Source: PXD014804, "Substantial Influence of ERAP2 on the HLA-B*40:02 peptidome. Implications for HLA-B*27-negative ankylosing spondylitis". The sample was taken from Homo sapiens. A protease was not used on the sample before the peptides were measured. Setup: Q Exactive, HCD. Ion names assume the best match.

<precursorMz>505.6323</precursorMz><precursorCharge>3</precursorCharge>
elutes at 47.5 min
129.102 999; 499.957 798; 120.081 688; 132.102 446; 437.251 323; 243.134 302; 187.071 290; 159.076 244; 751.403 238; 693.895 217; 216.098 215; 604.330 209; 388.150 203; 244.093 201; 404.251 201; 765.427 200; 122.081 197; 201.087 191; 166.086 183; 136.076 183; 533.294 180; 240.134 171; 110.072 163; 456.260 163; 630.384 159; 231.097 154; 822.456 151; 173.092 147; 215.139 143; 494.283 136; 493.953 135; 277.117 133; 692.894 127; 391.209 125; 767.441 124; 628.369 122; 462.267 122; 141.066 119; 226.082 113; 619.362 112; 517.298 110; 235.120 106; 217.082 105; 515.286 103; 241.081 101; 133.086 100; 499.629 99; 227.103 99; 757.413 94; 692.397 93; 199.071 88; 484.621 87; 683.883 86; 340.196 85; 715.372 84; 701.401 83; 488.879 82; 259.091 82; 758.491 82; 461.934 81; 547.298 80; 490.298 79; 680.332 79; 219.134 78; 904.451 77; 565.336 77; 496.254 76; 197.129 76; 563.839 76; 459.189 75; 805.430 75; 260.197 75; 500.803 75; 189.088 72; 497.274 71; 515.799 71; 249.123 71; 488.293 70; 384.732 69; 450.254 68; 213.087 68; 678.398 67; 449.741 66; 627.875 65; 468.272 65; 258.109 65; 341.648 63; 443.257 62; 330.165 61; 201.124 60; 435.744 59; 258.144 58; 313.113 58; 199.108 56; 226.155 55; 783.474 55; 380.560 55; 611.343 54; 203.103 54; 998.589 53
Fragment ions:
y1 +L: 132.102
y4 +KQE: 517.298
y5 +I: 630.384
y8^2 +LEK: 500.803
y9^2 +E: 565.336
y11^2 +EK: 693.895
b2 +KE: 258.144
b4 +KE: 515.286
b5 +L: 628.369
b6 +E: 757.413
b7^2 +K: 443.257
b8 +I: 998.589
b9^2 +K: 563.839
b10^2 +Q: 627.875
b11^2 +E: 692.397
y2-18: 243.134
y7-17^2: 435.744
b2-18: 240.134
b4-18: 497.274
b5-17: 611.343
b10-17^2: 619.362
b11-17^2: 683.883
precursor-18^3: 499.629
precursor-17^3: 499.957
b11^2+i: 692.894
Potential peptides: {"KEKELEKIKQEL": "99%"}
Formula: C67H119N17O22; Theoretical neutral mass: 1513.8716 Da; Organism: Homo sapiens; Measured neutral mass: 1513.875 Da; Order taken from the database: none